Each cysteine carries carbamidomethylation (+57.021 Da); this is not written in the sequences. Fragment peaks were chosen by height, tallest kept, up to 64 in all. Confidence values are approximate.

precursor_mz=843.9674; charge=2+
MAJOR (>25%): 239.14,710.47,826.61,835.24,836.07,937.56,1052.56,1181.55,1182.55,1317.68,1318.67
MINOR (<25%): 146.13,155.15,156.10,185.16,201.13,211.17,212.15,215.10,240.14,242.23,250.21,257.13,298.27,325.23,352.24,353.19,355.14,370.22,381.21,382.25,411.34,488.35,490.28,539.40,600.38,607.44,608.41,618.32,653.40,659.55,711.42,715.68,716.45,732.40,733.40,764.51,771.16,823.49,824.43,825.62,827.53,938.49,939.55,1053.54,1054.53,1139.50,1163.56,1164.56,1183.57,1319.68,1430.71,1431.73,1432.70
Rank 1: QQIK(+8.01)EDNIGNQLLR(+10.01)
Reliability: 99%
Mods: a heavy SILAC label on K4 and a heavy SILAC label on R14
Calculated monoisotopic mass: 1685.9179 Da
Error: +1.4 ppm
Explained intensity: 65%
Organism: Homo sapiens
Stretches of unproven order: none
Assignments:
| m/z | ion |
|---|---|
| 835.24 | prec-H2O 2+ |
| 1181.55 | y10 |
| 1317.68 | y11 |
| 1182.55 | y10 M+1 |
| 710.47 | y6 |
| 937.56 | y8 |
| 1052.56 | y9 |
| 1318.67 | y11 M+1 |
| 239.14 | b2-H2O |
| 257.13 | b2 |
| 185.16 | y1 |
| 1053.54 | y9 M+1 |
| 1430.71 | y12 |
| 938.49 | y8 M+1 |
| 1431.73 | y12 M+1 |
| 659.55 | y11 2+ |
| 711.42 | y6 M+1 |
| 823.49 | y7 |
| 352.24 | b3-H2O |
| 618.32 | b5-NH3 |
| 370.22 | b3 |
| 298.27 | y2 |
| 733.40 | b6-NH3 |
| 1164.56 | y10-NH3 |
| 1163.56 | y10-H2O |
| 488.35 | b4-H2O |
| 411.34 | y3 |
| 653.40 | y5 |
| 607.44 | a5 |
| 539.40 | y4 |
| 732.40 | b6-H2O |

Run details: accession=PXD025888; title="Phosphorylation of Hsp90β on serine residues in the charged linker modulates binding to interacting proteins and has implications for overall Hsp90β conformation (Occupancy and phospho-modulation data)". The analysed material came from Homo sapiens. Instrument of acquisition: Orbitrap Fusion. Fragment masses are of low resolution, good to about 0.5 m/z.